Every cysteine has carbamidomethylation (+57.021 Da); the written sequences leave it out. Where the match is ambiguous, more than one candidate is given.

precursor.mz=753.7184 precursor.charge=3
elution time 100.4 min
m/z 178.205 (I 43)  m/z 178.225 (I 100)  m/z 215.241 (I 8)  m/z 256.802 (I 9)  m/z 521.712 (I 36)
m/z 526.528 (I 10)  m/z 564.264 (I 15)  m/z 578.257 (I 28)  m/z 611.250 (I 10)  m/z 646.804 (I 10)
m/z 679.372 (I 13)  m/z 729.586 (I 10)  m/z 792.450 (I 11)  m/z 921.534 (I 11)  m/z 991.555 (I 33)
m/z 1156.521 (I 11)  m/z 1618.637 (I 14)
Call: WFHEHSAM[Oxidation]LLAQLNAFLSK - fairly confident
Calculated mass: 2258.1306 Da
Backbone bonds with an ion: 5 of 18
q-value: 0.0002
Species: Homo sapiens
Measured neutral mass: 2258.133 Da
Labelled peaks: 521.71 b8 2+; 578.26 b9 2+; 679.37 y6; 792.45 y7; 991.56 y9

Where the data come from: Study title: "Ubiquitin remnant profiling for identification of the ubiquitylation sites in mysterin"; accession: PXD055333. The sample was taken from Homo sapiens. Experimental condition: strain: HEK293T; material: cells; genotype: mysterin RZ finger mutant (H4509A) overexpression; extract: K-ε-GG ubiquitin remnant peptide enrichment. The proteins had been digested by trypsin. The peptide ions were fragmented by HCD; the mass spectrometer was Orbitrap Fusion Lumos.